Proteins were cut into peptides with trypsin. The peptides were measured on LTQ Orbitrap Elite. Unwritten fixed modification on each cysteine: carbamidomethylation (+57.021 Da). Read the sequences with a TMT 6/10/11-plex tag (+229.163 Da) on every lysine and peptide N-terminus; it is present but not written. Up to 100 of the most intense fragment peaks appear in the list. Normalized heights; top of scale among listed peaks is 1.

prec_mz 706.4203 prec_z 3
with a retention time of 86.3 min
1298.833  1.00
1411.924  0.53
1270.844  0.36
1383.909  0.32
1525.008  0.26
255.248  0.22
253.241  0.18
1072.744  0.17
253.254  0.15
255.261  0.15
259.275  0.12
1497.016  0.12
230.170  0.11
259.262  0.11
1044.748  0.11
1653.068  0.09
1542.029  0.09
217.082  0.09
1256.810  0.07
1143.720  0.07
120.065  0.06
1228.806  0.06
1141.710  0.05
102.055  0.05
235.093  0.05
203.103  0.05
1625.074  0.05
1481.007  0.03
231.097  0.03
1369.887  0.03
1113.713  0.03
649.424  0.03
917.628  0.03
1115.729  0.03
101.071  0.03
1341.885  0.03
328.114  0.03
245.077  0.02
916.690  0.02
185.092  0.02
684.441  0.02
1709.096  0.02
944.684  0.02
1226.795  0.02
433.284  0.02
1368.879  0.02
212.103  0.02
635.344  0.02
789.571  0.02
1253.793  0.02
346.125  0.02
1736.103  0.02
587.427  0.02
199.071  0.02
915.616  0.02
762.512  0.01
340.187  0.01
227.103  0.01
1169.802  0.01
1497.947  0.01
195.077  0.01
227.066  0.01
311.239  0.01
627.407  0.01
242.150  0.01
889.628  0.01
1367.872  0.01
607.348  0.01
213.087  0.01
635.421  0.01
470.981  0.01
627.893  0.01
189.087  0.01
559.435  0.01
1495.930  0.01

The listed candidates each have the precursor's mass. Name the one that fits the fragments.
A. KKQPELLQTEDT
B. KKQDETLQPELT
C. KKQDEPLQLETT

A
b and y ions matched: 10 for A, 4 for B and 4 for C.

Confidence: high
Assignments:
mz,ion
101.071,imm. Q
102.055,y1-18
120.065,y1
203.103,TE-28 internal
213.087,TE-18 internal
217.082,y2-18
227.066,ED-18 internal
227.103,PE internal
230.170,whole tag
231.097,TE internal
235.093,y2
242.150,LQ internal
245.077,ED internal
340.187,PEL internal
346.125,y3-18
559.435,a1
587.427,b1
916.690,a2
944.684,b2
1044.748,a3
1072.744,b3
1169.802,b4
1270.844,a5
1298.833,b5
1411.924,b6
1497.016,a7
1525.008,b7
1625.074,a8
1653.068,b8
1736.103,b9-18